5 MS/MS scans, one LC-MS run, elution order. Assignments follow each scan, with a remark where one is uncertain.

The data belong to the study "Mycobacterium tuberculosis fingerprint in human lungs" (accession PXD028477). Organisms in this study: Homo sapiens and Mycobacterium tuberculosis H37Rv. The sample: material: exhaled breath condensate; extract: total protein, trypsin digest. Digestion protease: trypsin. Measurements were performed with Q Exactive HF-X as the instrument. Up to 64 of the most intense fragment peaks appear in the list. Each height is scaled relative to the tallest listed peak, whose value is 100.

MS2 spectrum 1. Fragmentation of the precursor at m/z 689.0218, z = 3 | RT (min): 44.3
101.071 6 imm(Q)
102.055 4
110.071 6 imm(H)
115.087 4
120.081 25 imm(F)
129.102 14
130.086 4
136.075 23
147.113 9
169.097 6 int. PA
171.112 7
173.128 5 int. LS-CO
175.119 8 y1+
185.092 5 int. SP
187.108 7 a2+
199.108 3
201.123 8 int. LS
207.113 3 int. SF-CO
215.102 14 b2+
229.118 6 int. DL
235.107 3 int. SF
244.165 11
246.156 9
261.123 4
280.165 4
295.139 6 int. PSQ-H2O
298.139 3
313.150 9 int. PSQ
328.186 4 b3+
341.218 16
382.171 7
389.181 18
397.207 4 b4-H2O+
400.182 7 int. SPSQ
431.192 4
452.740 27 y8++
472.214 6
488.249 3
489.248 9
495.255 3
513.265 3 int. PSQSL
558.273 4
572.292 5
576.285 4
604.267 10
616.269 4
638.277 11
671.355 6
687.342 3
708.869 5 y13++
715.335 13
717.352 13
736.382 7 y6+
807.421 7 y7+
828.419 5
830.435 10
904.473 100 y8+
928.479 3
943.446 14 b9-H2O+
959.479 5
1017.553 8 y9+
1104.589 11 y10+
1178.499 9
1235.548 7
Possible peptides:
* VDLSFSPSQSLPASH(+15.99)AHLR	35%
* VDLSFSPSQSLPASHAH(+15.99)LR	35%
Localization is not certain.

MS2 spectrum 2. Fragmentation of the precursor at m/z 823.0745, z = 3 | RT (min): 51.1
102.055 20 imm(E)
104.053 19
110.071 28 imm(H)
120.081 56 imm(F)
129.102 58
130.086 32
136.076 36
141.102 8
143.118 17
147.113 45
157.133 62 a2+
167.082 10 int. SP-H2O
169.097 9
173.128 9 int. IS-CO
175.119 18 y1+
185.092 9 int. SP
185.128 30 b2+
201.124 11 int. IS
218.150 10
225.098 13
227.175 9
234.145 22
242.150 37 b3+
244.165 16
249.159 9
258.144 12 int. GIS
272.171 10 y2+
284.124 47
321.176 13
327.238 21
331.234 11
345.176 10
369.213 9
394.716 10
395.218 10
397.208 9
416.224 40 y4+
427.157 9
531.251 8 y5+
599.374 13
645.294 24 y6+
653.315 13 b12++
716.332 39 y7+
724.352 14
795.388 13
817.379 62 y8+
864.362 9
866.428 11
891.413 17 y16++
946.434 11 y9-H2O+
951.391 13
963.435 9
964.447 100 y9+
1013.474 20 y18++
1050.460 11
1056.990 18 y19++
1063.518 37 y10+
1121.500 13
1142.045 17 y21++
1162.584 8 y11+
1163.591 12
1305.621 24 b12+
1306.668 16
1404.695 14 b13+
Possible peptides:
* ALGISPFH(+15.99)EHAEVVFTANDSGPR	35%
* ALGISPFHEH(+15.99)AEVVFTANDSGPR	35%
Localization is not certain.

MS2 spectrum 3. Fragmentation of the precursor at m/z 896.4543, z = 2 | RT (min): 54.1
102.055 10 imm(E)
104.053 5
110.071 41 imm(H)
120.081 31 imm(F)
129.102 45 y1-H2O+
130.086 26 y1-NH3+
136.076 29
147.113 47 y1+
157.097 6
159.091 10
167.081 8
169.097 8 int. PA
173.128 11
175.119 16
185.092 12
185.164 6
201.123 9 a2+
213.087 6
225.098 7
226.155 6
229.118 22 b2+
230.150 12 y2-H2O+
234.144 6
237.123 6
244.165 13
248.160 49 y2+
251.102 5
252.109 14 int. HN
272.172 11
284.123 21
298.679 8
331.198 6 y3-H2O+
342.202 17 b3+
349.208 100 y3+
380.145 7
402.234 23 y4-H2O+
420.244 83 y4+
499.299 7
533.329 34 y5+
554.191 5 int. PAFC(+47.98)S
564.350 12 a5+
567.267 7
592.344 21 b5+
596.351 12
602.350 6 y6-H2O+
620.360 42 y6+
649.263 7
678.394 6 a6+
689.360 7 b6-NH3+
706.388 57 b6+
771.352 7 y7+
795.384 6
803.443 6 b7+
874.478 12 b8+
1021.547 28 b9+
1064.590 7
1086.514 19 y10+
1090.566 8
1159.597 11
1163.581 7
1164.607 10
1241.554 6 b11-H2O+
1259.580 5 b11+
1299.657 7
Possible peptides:
* VELLHNPAFC(+47.98)SLATTK	90%
Share of listed intensity explained: 74% | Bonds covered: 13 of 15 | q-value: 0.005 | Stretches of unproven order: V1-E2, L4-H5

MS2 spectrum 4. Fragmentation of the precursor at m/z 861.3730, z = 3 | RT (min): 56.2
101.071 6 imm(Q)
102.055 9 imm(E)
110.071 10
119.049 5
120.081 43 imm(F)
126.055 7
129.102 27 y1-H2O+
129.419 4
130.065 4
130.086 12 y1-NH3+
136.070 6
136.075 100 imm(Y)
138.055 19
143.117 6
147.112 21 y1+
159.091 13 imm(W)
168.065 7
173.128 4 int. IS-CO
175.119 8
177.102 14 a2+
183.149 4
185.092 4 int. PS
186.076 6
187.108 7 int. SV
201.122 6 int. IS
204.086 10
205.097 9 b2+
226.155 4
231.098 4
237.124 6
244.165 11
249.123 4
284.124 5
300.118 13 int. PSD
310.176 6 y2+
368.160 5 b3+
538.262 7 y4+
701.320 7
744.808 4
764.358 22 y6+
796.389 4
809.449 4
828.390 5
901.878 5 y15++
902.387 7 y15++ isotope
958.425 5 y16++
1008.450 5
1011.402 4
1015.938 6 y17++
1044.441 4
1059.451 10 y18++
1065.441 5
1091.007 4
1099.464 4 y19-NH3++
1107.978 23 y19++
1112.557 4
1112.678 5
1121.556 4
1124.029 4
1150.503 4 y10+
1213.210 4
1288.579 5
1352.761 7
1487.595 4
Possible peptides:
* GFYPSDISVEWESNGQPENNYK, carrying a sodium ion in place of a proton (+21.982 Da) at an undetermined site	90%

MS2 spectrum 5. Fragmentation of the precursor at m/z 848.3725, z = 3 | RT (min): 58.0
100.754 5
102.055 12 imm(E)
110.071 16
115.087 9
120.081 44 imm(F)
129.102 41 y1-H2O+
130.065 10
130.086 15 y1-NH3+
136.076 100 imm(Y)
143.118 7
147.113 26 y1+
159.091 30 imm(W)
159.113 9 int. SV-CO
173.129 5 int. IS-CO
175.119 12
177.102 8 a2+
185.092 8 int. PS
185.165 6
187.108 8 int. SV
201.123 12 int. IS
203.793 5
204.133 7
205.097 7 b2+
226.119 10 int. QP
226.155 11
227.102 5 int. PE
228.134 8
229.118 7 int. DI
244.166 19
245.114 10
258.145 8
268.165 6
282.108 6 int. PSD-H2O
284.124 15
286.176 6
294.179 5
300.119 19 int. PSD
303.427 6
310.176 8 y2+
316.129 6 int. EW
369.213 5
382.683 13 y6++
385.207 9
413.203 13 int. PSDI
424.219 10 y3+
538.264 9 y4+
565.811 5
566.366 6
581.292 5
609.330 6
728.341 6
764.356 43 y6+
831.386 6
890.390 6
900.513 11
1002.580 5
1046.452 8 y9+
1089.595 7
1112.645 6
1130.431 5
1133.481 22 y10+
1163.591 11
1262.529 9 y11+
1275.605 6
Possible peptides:
* GFYPSDISVEWESN(-17.03)GQPENNYK	25%
* GFYPSDISVEWESNGQ(-17.03)PENNYK	10%
Localization is not certain.